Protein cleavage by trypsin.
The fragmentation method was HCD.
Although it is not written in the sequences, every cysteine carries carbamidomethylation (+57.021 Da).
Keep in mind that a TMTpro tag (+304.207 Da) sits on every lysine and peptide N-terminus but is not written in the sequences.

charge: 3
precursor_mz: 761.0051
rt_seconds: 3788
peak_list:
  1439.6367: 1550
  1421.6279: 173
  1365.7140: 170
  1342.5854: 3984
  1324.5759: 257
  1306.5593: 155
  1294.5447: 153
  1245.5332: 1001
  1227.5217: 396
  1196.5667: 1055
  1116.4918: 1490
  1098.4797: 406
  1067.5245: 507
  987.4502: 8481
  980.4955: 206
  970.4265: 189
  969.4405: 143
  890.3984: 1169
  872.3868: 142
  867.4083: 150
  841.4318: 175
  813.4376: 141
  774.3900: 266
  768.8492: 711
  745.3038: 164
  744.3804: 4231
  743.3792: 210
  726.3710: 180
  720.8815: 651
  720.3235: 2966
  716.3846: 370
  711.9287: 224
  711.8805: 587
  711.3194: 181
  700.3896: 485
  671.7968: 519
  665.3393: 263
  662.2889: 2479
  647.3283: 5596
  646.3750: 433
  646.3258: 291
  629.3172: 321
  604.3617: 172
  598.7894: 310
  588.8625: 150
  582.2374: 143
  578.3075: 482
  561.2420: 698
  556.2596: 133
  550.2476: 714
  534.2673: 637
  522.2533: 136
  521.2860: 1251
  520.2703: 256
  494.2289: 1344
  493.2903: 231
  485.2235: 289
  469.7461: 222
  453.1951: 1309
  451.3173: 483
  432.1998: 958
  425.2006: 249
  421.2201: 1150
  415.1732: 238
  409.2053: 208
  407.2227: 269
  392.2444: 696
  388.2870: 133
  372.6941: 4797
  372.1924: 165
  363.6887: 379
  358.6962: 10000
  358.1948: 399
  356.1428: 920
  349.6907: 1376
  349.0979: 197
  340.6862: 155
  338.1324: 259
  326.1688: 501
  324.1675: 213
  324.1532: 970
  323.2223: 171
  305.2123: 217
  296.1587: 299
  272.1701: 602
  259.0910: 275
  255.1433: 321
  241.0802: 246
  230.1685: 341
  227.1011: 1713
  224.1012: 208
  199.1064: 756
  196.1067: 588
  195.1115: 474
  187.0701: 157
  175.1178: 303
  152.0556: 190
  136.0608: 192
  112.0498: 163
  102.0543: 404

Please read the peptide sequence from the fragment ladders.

The precursor sits at m/z 761.0051 with charge 3+, so the neutral mass is 2279.993 Da.

y series, reading in from the C-terminus, initial value water plus a proton (19.018):
y1 175.1178: +156.1000 = R
y2 272.1701: +97.0523 = P
y3 432.1998: +160.0297 = C(+57.02)
y4 561.2420: +129.0422 = E
y5 662.2889: +101.0469 = T
y7 890.3984: +228.1095 = maybe D + L/I, or E + V, or M + P; order not shown
y8 987.4502: +97.0518 = P
y9 1116.4918: +129.0416 = E
y10 1245.5332: +129.0414 = E
y11 1342.5854: +97.0522 = P
y12 1439.6367: +97.0513 = P
MH+ exceeds the last y ion by 841.36, corresponding to a gap of unknown composition

b ions, from the N-terminus, starting at a proton (1.007):
b1 392.2444: +391.2371 = S with the terminal +304.21
b2 521.2860: +129.0416 = E
b3 578.3075: +57.0215 = G
b4 745.3038: +166.9963 = S(+79.97)
b? 1294.5447: +549.2409 = a gap of unknown composition

Given the precursor mass, the b ion at 745.3038 and the y ion at 1439.6367 break bonds that are 97.07 apart: P

Sequence with mass gaps: SEGS[+79.9663]PPPEEP{228.1095}TECPR.

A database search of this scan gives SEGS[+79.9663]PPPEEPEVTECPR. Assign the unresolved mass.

EV accounts for the 228.1095 gap (calc. 228.111).
Whole peptide: calculated 2279.994 Da, measured 2279.993.

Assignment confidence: 99%
Annotated peaks: [(987.4502, "y8"), (647.3283, "b4-H3PO4"), (744.3804, "b5-H3PO4"), (1342.5854, "y11"), (720.3235, "y12(2+)"), (662.2889, "y5"), (227.1011, "internal PE"), (1439.6367, "y12"), (1116.4918, "y9"), (494.2289, "y8(2+)"), (453.1951, "internal PPEE"), (521.2860, "b2"), (890.3984, "y7"), (1196.5667, "b9-H3PO4"), (1245.5332, "y10"), (324.1532, "internal PPE"), (432.1998, "y3"), (356.1428, "internal PEE"), (199.1064, "internal PE-CO"), (550.2476, "internal PPPEE"), (768.8492, "y13(2+)"), (561.2420, "y4"), (392.2444, "b1"), (272.1701, "y2"), (671.7968, "y11(2+)"), (1067.5245, "b8-H3PO4"), (326.1688, "internal PEV"), (578.3075, "b3"), (195.1115, "internal PP"), (1098.4797, "y9-H2O"), (102.0543, "E immonium"), (1227.5217, "y10-H2O"), (255.1433, "y2-NH3"), (175.1178, "y1"), (485.2235, "y8-H2O(2+)"), (259.0910, "internal EE"), (338.1324, "internal PEE-H2O"), (1324.5759, "y11-H2O"), (241.0802, "internal EE-H2O"), (415.1732, "y3-NH3"), (493.2903, "a2"), (305.2123, "cleaved tag"), (970.4265, "y8-NH3"), (711.3194, "y12-H2O(2+)"), (841.4318, "b6-H3PO4"), (1421.6279, "y12-H2O"), (745.3038, "b4"), (187.0701, "internal EG"), (1294.5447, "b9"), (969.4405, "y8-H2O"), (582.2374, "internal PEEPE"), (872.3868, "y7-H2O"), (556.2596, "internal PEVTE")]